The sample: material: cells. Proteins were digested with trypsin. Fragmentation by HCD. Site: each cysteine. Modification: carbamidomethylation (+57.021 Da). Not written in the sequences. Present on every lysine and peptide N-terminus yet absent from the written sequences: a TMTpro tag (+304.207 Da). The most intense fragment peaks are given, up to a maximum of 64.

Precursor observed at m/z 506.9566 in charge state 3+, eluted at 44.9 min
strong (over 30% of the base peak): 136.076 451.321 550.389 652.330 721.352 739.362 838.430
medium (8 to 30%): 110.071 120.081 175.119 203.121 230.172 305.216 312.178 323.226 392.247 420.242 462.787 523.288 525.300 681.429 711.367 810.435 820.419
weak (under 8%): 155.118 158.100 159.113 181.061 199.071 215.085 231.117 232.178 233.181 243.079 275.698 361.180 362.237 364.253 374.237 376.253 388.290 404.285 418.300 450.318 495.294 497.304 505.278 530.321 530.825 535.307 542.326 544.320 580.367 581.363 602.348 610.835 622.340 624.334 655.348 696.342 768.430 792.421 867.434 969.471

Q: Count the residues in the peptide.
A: The peptide is 8 residues long.

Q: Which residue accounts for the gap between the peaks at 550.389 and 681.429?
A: Spacing 131.040 -> methionine (M), residue mass 131.040.

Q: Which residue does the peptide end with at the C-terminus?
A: Lysine, K.

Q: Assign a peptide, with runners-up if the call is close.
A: SMESVMVK - firm

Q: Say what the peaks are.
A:
451.32 y1
739.36 b4
721.35 b4-18
550.39 y2
652.33 b3
838.43 b5
681.43 y3
523.29 b2
203.12 int(VM-28)
392.25 b1
305.22 tag ion
810.44 a5
820.42 b5-18
711.37 a4
624.33 a3
969.47 b6
364.25 a1
495.29 a2
231.12 int(VM)
505.28 b2-18
275.70 y2^2

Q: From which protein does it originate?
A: DNA-directed RNA polymerase II subunit RPB1 (POLR2A, P24928), residues 867 to 874.

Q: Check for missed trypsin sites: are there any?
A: Zero missed sites.

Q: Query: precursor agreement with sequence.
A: That is an error of +2.4 ppm, since the calculated m/z is 506.9554.